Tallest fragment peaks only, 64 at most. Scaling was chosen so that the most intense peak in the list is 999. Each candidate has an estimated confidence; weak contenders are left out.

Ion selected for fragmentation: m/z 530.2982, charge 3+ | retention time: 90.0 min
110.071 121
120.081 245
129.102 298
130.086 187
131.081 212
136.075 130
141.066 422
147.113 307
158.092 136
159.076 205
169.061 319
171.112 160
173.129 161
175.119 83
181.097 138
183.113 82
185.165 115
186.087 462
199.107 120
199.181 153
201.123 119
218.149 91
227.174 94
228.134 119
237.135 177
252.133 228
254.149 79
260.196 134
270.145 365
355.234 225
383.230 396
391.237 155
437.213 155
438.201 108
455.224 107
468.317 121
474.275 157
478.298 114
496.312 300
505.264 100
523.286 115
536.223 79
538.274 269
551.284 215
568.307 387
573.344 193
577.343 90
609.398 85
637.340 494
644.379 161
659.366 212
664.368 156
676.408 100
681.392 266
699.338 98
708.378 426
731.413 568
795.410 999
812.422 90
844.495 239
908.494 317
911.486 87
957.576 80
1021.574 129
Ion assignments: 147.113 (y1), 260.196 (y2), 391.237 (y3), 538.274 (y4), 637.340 (y5), 708.378 (y6), 795.410 (y7), 908.494 (y8), 1021.574 (y9), 186.087 (b2), 455.224 (b5), 568.307 (b6), 681.392 (b7), 129.102 (y1-H2O), 130.086 (y1-NH3), 474.275 (y4-CH4SO), 573.344 (y5-CH4SO), 644.379 (y6-CH4SO), 731.413 (y7-CH4SO), 844.495 (y8-CH4SO), 957.576 (y9-CH4SO), 169.061 (b2-NH3), 437.213 (b5-H2O), 438.201 (b5-NH3), 551.284 (b6-NH3), 664.368 (b7-NH3), 158.092 (a2), 131.081 (internal SA-CO), 141.066 (internal SA-H2O), 159.076 (internal SA), 171.112 (internal AV), 173.129 (internal LS-CO), 181.097 (internal PT-H2O), 183.113 (internal LS-H2O), 199.107 (internal PT), 199.181 (internal LL-CO), 201.123 (internal LS), 227.174 (internal LL), 252.133 (internal PTA-H2O), 270.145 (internal PTA), 383.230 (internal PTAL), 496.312 (internal PTALL), 609.398 (internal PTALLL)
Rank 1: ANPTALLLSAVM[Oxidation]MLK - 95%
Mods: oxidation on M12
Molecular formula: C70H125N17O20S2
Precursor error: -0.0 ppm
Protein: Isocitrate dehydrogenase [NAD] subunit, mitochondrial (100115212, A0A7M7Q8T7)
Protein positions: 310-324
Taxon: Nasonia vitripennis
Measured neutral mass: 1587.873 Da

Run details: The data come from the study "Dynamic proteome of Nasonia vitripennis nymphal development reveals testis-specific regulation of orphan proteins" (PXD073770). The sample was taken from Nasonia vitripennis. Digest: trypsin. The peptides were measured on Q Exactive HF.